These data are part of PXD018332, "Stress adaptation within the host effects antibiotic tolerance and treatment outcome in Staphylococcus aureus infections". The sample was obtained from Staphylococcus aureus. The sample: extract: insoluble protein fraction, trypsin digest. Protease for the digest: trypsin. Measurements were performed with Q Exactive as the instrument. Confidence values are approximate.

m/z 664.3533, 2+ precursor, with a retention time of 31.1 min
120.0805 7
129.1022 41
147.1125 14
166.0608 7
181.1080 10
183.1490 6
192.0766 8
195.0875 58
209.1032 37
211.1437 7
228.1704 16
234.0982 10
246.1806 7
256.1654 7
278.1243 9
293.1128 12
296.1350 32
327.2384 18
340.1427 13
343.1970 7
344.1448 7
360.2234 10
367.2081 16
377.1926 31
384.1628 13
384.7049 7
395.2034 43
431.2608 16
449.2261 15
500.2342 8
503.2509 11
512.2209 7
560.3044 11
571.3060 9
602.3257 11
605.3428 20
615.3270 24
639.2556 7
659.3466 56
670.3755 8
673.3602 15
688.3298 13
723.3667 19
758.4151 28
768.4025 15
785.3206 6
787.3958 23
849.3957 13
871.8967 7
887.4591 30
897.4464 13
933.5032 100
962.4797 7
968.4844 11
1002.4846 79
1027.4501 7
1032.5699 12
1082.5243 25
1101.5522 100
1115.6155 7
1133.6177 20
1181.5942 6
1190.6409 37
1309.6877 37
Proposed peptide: HGTVPIYEANVK (confidence 0.99)
Modifications: none; Theoretical neutral mass: 1326.6932 Da; Explained intensity: 52%; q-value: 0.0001
Identified fragments: 129.1022 y1-H2O, 147.1125 y1, 183.1490 int PI-CO, 195.0875 b2, 211.1437 int PI, 228.1704 y2-H2O, 246.1806 y2, 278.1243 b3-H2O, 293.1128 int YE, 296.1350 b3, 343.1970 y3-NH3, 360.2234 y3, 367.2081 a4, 377.1926 b4-H2O, 384.7049 b7++, 395.2034 b4, 431.2608 y4, 449.2261 b8++, 503.2509 int PIYE, 560.3044 y5, 605.3428 b6, 688.3298 int PIYEAN, 723.3667 y6, 768.4025 b7, 897.4464 b8, 933.5032 y8, 968.4844 b9, 1032.5699 y9, 1082.5243 b10, 1115.6155 y10-H2O, 1133.6177 y10, 1181.5942 b11, 1190.6409 y11